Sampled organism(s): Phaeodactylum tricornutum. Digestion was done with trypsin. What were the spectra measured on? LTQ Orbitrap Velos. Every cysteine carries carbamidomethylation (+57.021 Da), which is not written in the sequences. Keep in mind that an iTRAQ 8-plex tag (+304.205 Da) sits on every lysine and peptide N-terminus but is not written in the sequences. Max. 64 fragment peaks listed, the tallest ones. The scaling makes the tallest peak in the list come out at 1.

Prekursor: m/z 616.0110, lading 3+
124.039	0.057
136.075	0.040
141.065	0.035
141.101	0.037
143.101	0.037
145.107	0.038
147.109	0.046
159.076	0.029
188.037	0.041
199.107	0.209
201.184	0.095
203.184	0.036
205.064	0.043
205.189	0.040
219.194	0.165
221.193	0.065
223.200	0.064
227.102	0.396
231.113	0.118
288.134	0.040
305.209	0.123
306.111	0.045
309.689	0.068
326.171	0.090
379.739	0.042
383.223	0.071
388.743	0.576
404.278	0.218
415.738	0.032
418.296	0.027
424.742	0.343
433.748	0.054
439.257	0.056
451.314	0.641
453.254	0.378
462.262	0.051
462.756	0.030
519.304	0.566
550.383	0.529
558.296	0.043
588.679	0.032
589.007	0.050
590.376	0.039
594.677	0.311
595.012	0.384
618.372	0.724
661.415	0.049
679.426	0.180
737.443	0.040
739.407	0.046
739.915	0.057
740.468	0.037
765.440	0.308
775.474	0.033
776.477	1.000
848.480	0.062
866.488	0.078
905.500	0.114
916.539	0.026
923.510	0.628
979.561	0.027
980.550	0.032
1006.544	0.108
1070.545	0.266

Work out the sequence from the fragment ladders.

Since the precursor at m/z 616.0110 has charge 3+, its neutral mass is 1845.011 Da.

y-ion series, C-terminus onward, starting at 19.018 (water plus a proton):
y1 451.314: +432.296 = K(+304.21)
y2 550.383: +99.069 = V
y3 679.426: +129.043 = E
y4 776.477: +97.051 = P
Between the last y ion and the whole peptide (MH+): 1069.54 = residues left unassigned

Stepping through the b ions from the N-terminus, beginning from a proton (1.007):
b1 404.278: +403.271 = V with the terminal +304.21
b2 519.304: +115.026 = D
b3 618.372: +99.068 = V
b4 765.440: +147.068 = F
b5 866.488: +101.048 = T
b6 923.510: +57.022 = G
b7 1070.545: +147.035 = M(+15.99)

The peptide assignment is VDVFTGM(+15.99)PEVK, for which the calculated mass is 1845.017 Da.

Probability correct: 99%
Peak identities: 451.314 -> y1; 550.383 -> y2; 679.426 -> y3; 776.477 -> y4; 388.743 -> y4^2; 462.262 -> y5^2; 404.278 -> b1; 519.304 -> b2; 618.372 -> b3; 765.440 -> b4; 866.488 -> b5; 923.510 -> b6; 1070.545 -> b7; 661.415 -> y3-18; 379.739 -> y4-18^2; 453.254 -> y5-18^2; 916.539 -> y6-64; 848.480 -> b5-18; 905.500 -> b6-18; 1006.544 -> b7-64; 590.376 -> a3; 737.443 -> a4; 594.677 -> p-64^3; 141.065 -> internal TG-18; 159.076 -> internal TG; 199.107 -> internal PE-28; 205.064 -> internal GM(+15.99); 227.102 -> internal PE; 306.111 -> internal TGM(+15.99); 326.171 -> internal PEV; 305.209 -> whole tag; 595.012 -> p-64^3 M+1